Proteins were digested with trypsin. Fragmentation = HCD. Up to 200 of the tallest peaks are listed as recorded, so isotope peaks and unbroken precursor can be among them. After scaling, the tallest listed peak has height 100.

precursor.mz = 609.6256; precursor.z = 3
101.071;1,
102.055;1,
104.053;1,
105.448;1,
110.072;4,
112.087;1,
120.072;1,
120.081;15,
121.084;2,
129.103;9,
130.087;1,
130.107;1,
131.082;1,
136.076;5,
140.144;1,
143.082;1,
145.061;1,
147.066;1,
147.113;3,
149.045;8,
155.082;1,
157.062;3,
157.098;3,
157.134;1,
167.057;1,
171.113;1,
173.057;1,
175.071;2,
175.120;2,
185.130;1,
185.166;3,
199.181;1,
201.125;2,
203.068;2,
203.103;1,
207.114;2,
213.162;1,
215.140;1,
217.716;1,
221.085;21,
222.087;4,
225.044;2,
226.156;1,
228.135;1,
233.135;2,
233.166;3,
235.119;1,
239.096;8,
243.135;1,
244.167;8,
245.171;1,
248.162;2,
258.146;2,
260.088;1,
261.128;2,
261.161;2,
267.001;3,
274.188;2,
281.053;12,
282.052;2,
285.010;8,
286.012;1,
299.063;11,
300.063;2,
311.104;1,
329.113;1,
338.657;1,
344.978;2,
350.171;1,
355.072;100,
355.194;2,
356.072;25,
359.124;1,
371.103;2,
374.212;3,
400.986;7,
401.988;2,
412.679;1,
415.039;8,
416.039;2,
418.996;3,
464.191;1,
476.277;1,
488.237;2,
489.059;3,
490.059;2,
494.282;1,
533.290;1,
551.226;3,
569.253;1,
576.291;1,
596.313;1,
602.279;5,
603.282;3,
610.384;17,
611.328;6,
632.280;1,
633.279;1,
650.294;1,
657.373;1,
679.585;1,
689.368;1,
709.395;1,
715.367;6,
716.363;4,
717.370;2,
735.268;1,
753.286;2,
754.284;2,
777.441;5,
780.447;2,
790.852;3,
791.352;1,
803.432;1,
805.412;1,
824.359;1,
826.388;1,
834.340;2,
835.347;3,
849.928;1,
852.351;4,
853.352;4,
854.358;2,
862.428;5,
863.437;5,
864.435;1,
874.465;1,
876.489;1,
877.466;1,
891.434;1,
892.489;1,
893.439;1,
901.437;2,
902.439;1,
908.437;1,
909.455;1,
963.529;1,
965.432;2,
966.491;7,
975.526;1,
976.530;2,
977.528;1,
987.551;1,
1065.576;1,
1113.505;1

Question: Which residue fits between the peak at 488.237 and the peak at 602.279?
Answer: Here the gap is 114.042, a match for asparagine (N) with its residue mass of 114.043.

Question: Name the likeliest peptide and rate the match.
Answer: SDPNHDSVIFLNDEPK, 0.99

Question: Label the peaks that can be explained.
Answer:
- 102.06: imm(E)
- 110.07: imm(H)
- 120.08: imm(F)
- 121.08: imm(F)+i
- 129.10: y1-18
- 130.09: y1-17
- 130.11: y1-18+i
- 147.11: y1
- 175.07: a2
- 203.07: b2
- 226.16: y2-18
- 244.17: y2
- 245.17: y2+i
- 355.19: y3-18
- 488.24: y4
- 551.23: b5
- 602.28: y5
- 603.28: y5+i
- 715.37: y6
- 735.27: b7-18
- 753.29: b7
- 754.28: b7+i
- 824.36: a8
- 834.34: b8-18
- 852.35: b8
- 853.35: b8+i
- 854.36: b8+2i
- 862.43: y7
- 965.43: b9
- 975.53: y8

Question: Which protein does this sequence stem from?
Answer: Tryptophan--tRNA ligase, mitochondrial (MSW1, P04803), residues 248 to 263.